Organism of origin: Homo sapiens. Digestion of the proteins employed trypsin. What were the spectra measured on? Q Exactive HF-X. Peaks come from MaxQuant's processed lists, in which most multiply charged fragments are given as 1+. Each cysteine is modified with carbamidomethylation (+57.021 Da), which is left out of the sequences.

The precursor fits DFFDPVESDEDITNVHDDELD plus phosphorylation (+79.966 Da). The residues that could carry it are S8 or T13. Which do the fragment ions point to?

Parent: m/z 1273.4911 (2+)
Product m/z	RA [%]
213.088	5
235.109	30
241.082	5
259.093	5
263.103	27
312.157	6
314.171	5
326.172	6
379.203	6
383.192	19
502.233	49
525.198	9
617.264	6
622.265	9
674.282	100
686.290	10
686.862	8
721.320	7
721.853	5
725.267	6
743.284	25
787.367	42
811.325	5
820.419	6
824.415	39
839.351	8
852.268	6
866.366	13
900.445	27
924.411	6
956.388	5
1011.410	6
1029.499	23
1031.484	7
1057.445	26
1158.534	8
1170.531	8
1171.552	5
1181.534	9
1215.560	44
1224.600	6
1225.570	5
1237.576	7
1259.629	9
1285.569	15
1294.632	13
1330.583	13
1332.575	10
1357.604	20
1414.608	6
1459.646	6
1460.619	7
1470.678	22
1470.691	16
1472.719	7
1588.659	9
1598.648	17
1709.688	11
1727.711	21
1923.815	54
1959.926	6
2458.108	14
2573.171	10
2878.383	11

S8 fits y9+ at 1057.445, y10+ at 1170.531 and y11+ at 1285.569; the alternative, T13, fails to. The site of modification is S8; the peptide is DFFDPVES(+79.97)DEDITNVHDDELD.

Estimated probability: 99%
Fragment assignments: 235.109 = a2+, 263.103 = b2+, 312.157 = internal DPV, 326.172 = internal PVE, 525.198 = b4+, 721.320 = b6+, 725.267 = y6-H2O+, 743.284 = y6+, 956.388 = y8+, 1011.410 = y17++, 1057.445 = y9+, 1170.531 = y10+, 1285.569 = y11+, 1414.608 = y12+, 1598.648 = y14-H3PO4+, 1727.711 = y15-H3PO4+, 1923.815 = y17-H3PO4+